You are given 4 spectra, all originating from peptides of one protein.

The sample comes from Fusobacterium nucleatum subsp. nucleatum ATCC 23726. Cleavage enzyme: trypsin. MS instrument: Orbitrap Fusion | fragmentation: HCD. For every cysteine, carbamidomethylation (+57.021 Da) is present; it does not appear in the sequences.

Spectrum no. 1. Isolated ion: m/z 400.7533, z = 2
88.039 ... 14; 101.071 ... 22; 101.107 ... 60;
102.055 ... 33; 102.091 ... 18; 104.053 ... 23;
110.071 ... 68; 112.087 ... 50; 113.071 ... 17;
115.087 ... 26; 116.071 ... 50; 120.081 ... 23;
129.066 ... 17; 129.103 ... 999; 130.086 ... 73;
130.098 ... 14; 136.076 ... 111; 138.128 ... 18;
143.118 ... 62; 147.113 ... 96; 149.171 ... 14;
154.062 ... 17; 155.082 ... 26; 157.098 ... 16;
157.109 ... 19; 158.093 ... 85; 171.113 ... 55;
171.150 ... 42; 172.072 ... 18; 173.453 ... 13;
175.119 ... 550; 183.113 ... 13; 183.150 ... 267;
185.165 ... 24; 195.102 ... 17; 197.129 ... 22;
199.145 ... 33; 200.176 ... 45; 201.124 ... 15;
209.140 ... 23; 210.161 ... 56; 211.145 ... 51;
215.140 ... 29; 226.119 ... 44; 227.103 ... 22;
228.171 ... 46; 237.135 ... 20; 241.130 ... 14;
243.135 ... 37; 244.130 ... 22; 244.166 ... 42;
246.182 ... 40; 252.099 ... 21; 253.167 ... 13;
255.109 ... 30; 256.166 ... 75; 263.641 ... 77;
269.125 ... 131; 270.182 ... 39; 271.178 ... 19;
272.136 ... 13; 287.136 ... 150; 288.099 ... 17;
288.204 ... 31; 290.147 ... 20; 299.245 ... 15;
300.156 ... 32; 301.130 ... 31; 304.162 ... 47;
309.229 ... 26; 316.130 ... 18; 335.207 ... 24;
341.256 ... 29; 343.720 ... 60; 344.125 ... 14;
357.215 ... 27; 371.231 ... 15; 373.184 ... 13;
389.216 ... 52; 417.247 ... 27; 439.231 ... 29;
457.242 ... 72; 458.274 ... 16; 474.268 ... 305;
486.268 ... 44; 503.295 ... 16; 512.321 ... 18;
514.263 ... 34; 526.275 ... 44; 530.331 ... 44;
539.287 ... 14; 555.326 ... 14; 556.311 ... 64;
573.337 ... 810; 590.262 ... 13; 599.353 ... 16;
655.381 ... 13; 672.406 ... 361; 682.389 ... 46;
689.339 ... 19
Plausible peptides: {"KVVGIER": 0.99}
Identified fragments: 101.107: a1, 102.055: immonium E, 112.087: immonium R-NH3, 129.103: int VG-CO, 143.118: int GI-CO, 157.098: int VG, 157.109: y1-H2O, 158.093: y1-NH3, 171.113: int GI, 171.150: int VV-CO, 175.119: y1, 199.145: int VV, 200.176: a2, 210.161: b2-H2O, 211.145: b2-NH3, 215.140: int IE-CO, 228.171: b2, 243.135: int IE, 256.166: int VVG, 270.182: int VGI, 287.136: y2-NH3, 299.245: a3, 300.156: int GIE, 304.162: y2, 309.229: b3-H2O, 417.247: y3, 457.242: y4-NH3, 474.268: y4, 555.326: y5-H2O, 556.311: y5-NH3, 573.337: y5, 655.381: y6-NH3, 672.406: y6

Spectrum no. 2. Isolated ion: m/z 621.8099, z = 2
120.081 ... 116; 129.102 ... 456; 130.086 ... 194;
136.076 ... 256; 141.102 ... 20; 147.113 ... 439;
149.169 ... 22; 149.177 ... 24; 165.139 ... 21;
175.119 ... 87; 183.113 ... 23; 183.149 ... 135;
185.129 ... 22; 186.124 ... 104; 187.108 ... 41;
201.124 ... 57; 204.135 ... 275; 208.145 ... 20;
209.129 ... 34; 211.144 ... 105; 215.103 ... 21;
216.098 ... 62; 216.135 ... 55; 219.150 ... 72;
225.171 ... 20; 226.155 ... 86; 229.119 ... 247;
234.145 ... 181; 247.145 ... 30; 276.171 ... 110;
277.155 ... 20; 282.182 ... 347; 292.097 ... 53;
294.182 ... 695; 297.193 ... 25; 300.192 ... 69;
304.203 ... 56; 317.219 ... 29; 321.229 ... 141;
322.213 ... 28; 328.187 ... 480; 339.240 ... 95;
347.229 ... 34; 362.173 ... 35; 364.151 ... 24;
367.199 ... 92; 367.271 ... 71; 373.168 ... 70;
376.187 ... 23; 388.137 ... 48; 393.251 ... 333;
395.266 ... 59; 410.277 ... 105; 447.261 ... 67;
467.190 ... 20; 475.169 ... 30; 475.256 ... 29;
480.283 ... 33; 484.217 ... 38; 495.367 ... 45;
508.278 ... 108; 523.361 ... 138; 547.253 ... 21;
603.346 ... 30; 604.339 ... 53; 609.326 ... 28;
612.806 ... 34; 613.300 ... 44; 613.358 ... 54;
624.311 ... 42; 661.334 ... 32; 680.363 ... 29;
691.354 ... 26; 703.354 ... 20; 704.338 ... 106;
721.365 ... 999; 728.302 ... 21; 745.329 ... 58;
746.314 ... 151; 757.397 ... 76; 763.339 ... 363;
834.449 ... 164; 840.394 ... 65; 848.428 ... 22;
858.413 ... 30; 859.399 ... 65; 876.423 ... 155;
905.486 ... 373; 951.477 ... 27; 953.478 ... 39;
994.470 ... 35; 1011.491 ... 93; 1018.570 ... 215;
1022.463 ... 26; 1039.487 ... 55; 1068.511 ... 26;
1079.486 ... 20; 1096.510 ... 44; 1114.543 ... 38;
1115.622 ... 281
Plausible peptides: {"QSERFDLYGK": 0.99}
Identified fragments: 120.081: immonium F, 129.102: y1-H2O, 130.086: y1-NH3, 136.076: immonium Y, 147.113: y1, 186.124: y2-H2O, 187.108: y2-NH3, 204.135: y2, 216.098: b2, 367.199: y3, 373.168: b6-H2O++, 376.187: int FDL, 480.283: y4, 484.217: b4-NH3, 612.806: parent-H2O++, 613.300: parent-NH3++, 745.329: b6-H2O, 746.314: b6-NH3, 763.339: b6, 848.428: a7, 858.413: b7-H2O, 859.399: b7-NH3, 876.423: b7, 1011.491: a8, 1022.463: b8-NH3, 1039.487: b8, 1068.511: a9, 1079.486: b9-NH3, 1096.510: b9
Likely interfering peptide: KPIAIPGTYQR, charge 2, m/z 622.36; its peaks: 175.119: y1, 226.155: b2, 339.240: b3, 410.277: b4, 523.361: b5, 624.311: y5, 721.365: y6, 834.449: y7, 905.486: y8, 1018.570: y9, 1115.622: y10

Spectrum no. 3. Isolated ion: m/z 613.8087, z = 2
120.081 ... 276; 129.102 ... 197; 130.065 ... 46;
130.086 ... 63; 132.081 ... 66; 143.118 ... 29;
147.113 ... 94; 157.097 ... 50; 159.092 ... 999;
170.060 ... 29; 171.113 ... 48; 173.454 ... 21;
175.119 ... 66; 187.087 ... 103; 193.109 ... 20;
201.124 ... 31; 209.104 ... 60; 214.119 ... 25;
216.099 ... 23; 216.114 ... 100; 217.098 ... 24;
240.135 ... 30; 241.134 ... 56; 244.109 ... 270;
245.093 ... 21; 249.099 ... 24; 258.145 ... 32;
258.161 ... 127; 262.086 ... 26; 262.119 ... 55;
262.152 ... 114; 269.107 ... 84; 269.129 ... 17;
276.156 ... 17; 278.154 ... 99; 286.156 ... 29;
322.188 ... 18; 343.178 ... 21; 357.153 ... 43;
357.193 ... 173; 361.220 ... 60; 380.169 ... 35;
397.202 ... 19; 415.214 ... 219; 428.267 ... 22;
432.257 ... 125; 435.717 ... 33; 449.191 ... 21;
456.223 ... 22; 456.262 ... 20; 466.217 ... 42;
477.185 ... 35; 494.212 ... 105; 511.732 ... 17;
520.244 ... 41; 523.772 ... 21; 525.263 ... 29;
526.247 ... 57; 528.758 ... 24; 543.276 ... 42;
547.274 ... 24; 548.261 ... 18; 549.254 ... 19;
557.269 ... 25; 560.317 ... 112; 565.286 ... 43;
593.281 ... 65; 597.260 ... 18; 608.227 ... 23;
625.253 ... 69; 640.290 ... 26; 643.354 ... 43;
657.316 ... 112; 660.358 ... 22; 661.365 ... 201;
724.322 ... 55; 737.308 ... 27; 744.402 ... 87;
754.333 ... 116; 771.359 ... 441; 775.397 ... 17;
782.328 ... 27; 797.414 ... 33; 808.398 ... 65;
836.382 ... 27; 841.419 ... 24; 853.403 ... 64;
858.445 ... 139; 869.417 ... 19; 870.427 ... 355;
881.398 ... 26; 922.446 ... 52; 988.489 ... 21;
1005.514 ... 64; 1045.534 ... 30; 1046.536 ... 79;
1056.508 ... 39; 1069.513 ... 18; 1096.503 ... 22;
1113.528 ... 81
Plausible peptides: {"LGWVNNQHMK": 0.99}
Identified fragments: 129.102: y1-H2O, 130.086: y1-NH3, 143.118: a2, 147.113: y1, 159.092: immonium W, 171.113: b2, 214.119: int VN, 216.114: int GW-CO, 244.109: int GW, 258.161: int WV-CO, 269.107: int HM, 278.154: y2, 286.156: int WV, 343.178: int GWV, 357.153: int NNQ, 357.193: b3, 380.169: int NQH, 397.202: y3-H2O, 415.214: y3, 428.267: a4, 435.717: y7++, 456.223: int VNNQ, 456.262: b4, 494.212: int NNQH, 520.244: y8-NH3++, 525.263: y4-H2O, 526.247: y4-NH3, 528.758: y8++, 543.276: y4, 557.269: y9++, 640.290: y5-NH3, 657.316: y5, 754.333: y6-NH3, 771.359: y6, 853.403: y7-NH3, 870.427: y7, 1056.508: y8, 1096.503: y9-NH3, 1113.528: y9
Likely interfering peptide: GVFNM[Oxidation]TQAVSR, charge 2, m/z 613.30; its peaks: 157.097: b2, 175.119: y1, 262.152: y2, 361.220: y3, 432.257: y4, 560.317: y5, 661.365: y6, 808.398: y7, 922.446: y8, 1069.513: y9

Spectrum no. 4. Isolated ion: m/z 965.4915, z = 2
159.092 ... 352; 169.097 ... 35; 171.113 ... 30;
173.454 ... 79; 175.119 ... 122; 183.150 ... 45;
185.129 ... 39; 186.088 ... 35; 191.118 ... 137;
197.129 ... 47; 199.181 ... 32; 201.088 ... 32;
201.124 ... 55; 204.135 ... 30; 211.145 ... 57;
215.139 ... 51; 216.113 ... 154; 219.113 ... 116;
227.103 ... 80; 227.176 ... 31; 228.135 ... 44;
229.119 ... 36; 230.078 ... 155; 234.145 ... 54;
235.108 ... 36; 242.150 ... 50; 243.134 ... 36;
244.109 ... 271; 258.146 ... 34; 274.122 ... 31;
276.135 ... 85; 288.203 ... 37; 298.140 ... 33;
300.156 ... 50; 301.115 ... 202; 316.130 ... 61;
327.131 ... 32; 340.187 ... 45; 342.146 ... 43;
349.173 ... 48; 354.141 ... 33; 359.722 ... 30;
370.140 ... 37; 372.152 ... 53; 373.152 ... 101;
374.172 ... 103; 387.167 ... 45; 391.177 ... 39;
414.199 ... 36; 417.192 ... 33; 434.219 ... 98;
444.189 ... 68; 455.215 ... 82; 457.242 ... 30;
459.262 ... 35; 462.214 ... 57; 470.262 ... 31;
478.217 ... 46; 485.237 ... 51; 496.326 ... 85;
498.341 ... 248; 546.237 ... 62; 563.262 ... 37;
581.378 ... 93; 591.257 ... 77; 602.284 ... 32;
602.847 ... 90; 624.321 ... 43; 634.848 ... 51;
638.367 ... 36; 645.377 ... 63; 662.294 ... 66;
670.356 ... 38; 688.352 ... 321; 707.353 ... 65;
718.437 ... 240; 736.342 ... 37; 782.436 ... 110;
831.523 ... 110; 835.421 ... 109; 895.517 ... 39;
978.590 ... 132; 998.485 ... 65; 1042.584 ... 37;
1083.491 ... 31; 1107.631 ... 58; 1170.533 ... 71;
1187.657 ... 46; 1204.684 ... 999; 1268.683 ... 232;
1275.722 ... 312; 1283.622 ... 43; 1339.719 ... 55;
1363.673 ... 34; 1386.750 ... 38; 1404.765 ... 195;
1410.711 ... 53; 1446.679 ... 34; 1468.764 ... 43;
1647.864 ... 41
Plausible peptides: {"AFGWEAPEFIHM[Oxidation]PLLR": 0.99}
Identified fragments: 159.092: immonium W, 175.119: y1, 191.118: a2, 219.113: b2, 276.135: b3, 288.203: y2, 298.140: int EAP, 373.152: int GWE, 374.172: int PEF, 387.167: int WEA, 391.177: int FGW, 434.219: a4, 444.189: int GWEA, 462.214: b4, 498.341: y4, 563.262: a5, 581.378: y5-CH4SO, 591.257: b5, 602.847: y10-CH4SO++, 634.848: y10++, 645.377: y5, 662.294: b6, 718.437: y6-CH4SO, 782.436: y6, 831.523: y7-CH4SO, 895.517: y7, 978.590: y8-CH4SO, 1042.584: y8, 1107.631: y9-CH4SO, 1204.684: y10-CH4SO, 1268.683: y10, 1275.722: y11-CH4SO, 1339.719: y11, 1404.765: y12-CH4SO, 1468.764: y12, 1647.864: y14-CH4SO

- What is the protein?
  Glutamate--tRNA ligase (gltX, Q8RDZ8).

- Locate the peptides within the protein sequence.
  QSERFDLYGK (89-98), AFGWEAPEFIHMPLLR (235-250), LGWVNNQHMK (323-332), KVVGIER (368-374).

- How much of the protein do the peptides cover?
  8% (43 of 510 residues).